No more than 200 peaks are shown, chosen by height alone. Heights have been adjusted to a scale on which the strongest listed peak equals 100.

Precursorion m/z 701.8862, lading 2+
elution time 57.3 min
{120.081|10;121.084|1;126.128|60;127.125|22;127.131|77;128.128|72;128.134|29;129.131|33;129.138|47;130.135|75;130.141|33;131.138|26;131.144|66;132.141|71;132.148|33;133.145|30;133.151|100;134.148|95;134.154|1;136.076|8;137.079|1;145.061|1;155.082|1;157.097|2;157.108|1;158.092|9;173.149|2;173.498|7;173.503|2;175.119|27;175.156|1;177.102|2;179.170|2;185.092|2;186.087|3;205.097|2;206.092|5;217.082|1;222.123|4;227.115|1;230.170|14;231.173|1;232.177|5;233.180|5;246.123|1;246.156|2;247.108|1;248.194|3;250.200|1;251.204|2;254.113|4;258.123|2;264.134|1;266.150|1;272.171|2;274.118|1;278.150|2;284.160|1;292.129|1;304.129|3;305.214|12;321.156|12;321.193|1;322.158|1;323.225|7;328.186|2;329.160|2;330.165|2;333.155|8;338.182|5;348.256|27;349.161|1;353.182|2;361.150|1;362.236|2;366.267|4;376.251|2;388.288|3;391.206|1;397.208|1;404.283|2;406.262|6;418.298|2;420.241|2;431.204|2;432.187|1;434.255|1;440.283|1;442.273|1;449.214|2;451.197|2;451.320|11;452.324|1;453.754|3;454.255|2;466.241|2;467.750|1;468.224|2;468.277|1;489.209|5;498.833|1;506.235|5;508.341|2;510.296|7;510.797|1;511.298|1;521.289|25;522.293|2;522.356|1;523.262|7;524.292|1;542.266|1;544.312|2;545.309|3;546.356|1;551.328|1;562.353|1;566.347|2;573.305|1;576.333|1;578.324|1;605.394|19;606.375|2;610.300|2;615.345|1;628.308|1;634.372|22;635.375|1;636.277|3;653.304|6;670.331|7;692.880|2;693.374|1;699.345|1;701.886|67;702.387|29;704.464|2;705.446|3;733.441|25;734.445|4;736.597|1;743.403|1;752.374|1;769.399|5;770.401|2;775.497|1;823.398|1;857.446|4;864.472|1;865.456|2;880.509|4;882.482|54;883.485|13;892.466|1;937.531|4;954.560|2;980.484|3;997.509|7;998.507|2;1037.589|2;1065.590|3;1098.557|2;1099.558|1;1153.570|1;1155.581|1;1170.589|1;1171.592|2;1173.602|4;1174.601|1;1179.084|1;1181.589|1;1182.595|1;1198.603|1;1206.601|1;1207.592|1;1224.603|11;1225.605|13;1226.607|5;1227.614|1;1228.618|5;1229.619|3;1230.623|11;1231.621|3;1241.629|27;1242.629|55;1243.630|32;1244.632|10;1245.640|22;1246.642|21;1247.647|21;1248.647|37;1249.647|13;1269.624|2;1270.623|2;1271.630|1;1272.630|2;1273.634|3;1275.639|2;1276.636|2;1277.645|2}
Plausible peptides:
1. [+304.2071]-TDLVFGQYR (99%)
Modifications: a TMTpro tag on the N-terminus; Calculated mass: 1401.7577 Da; Precursor error: +0.1 ppm; Backbone bonds with an ion: 8 of 8; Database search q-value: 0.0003; From protein: 2-oxoisovalerate dehydrogenase subunit alpha, mitochondrial (Bckdha, P11960); Location: 147-155; Residues the ladder does not order: none
Matched peaks: y1 = 175.12, y2 = 338.18, y3 = 466.24, y4 = 523.26, y5 = 670.33, y6 = 769.40, y7 = 882.48, y8 = 997.51, b1 = 406.26, b2 = 521.29, b3 = 634.37, b4 = 733.44, b5 = 880.51, b6 = 937.53, b7 = 1065.59, y1-H2O = 157.11, y1-NH3 = 158.09, y2-NH3 = 321.16, y3-NH3 = 449.21, y4-NH3 = 506.24, y5-NH3 = 653.30, y6-NH3 = 752.37, y7-NH3 = 865.46, y8-NH3 = 980.48, a3 = 606.38, a4 = 705.45, a7 = 1037.59, precursor-H2O(2+) = 692.88, precursor(2+) = 701.89, internal DLV = 328.19, internal FGQ = 333.16, imm. F = 120.08, imm. Y = 136.08, tag ion = 305.21, tag reporter = 126.13, tag reporter = 127.13, tag reporter = 127.13, tag reporter = 128.13, tag reporter = 128.13, tag reporter = 129.13, tag reporter = 129.14, tag reporter = 130.14, tag reporter = 130.14, tag reporter = 131.14, tag reporter = 131.14, tag reporter = 132.14, tag reporter = 132.15, tag reporter = 133.15, tag reporter = 133.15, tag reporter = 134.15, tag reporter = 134.15, imm. F iso1 = 121.08, imm. Y iso1 = 137.08, y2-NH3 iso1 = 322.16, b2 iso1 = 522.29, b3 iso1 = 635.38, precursor(2+) iso1 = 702.39, b4 iso1 = 734.45, y6 iso1 = 770.40, y7 iso1 = 883.49, y8 iso1 = 998.51

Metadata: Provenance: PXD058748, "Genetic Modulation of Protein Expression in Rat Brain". In terms of species, the sample is from Rattus norvegicus. Sample details: material: whole brain. Digest: trypsin. Acquired on Orbitrap Fusion with HCD.